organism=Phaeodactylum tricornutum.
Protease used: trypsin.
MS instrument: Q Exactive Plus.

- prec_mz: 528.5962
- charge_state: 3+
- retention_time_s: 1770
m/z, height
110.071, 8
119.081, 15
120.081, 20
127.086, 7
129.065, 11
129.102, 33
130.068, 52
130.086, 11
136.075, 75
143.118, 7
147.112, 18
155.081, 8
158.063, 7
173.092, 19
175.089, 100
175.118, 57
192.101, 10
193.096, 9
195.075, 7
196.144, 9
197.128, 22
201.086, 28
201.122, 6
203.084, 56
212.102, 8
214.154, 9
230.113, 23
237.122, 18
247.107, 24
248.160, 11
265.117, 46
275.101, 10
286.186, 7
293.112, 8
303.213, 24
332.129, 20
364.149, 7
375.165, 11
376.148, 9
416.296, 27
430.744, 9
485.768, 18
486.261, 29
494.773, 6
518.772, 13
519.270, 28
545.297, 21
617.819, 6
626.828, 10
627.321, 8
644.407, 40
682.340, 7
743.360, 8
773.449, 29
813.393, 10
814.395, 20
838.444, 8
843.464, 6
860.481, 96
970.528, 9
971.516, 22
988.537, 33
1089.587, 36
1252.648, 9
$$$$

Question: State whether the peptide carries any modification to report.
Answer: Nope.

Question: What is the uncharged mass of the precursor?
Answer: 1582.767 Da, obtained as 3 × (m/z − 1.00728).

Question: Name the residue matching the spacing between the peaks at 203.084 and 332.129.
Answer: The peaks are 129.045 apart, matching glutamate (E) with residue mass 129.043.

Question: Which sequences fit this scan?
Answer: MAEYTQSEDIIKR (0.99)

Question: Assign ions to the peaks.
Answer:
imm(Y) 136.075
int. AE-CO 173.092
a2 175.089
y1 175.118
int. AE 201.086
b2 203.084
int. TQ-H2O 212.102
int. TQ 230.113
int. YT-CO 237.122
int. YT-H2O 247.107
int. YT 265.117
int. EY-H2O 275.101
y2-NH3 286.186
int. EY 293.112
y2 303.213
b3 332.129
int. AEY 364.149
y3 416.296
y7++ 430.744
y8-H2O++ 485.768
y8-NH3++ 486.261
y8++ 494.773
y9++ 545.297
y10-H2O++ 617.819
y10++ 626.828
y5 644.407
y11-H2O++ 682.340
y6 773.449
y7 860.481
y8-H2O 970.528
y8-NH3 971.516
y8 988.537
y9 1089.587
y10 1252.648

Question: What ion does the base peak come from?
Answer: m/z 175.089 = a2; the first 2 residues (MA), charge 1+, minus CO.

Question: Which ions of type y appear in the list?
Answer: y1, y2, y3, y5, y6, y7, y8, y9 and y10.

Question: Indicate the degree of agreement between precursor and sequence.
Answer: Expected m/z 528.5960; deviation +0.4 ppm.

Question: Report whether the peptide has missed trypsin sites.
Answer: 1 in total, after K12.